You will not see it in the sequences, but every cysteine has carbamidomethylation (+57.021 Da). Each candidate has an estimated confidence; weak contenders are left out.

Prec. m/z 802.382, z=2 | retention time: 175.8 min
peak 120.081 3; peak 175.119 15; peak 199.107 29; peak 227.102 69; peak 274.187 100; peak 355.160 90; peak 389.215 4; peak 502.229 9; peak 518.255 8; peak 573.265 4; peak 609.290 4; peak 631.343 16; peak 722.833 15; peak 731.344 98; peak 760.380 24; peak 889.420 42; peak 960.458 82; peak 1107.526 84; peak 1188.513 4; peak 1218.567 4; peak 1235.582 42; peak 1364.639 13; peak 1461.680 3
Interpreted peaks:
m/z 120.081: Imm-F
m/z 175.119: y1
m/z 199.107: int(PE-CO)
m/z 227.102: int(PE)
m/z 274.187: y2
m/z 355.160: int(PEQ)
m/z 389.215: y3
m/z 502.229: int(PEQF)
m/z 518.255: y4
m/z 573.265: int(PEQFA)
m/z 609.290: y10-H2O^2+
m/z 631.343: y5
m/z 722.833: y12-NH3^2+
m/z 731.344: y12^2+
m/z 760.380: y6
m/z 889.420: y7
m/z 960.458: y8
m/z 1107.526: y9
m/z 1218.567: y10-NH3
m/z 1235.582: y10
m/z 1364.639: y11
m/z 1461.680: y12
Proposed peptides: {"AAPEQFAEELEDVR": 0.99}
Modifications: none
Calculated mass: 1602.7526 Da
Residues the ladder does not order: none

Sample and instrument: organism=Pseudomonas putida KT2440. Proteins were cut into peptides with trypsin. Instrument = LTQ Orbitrap XL.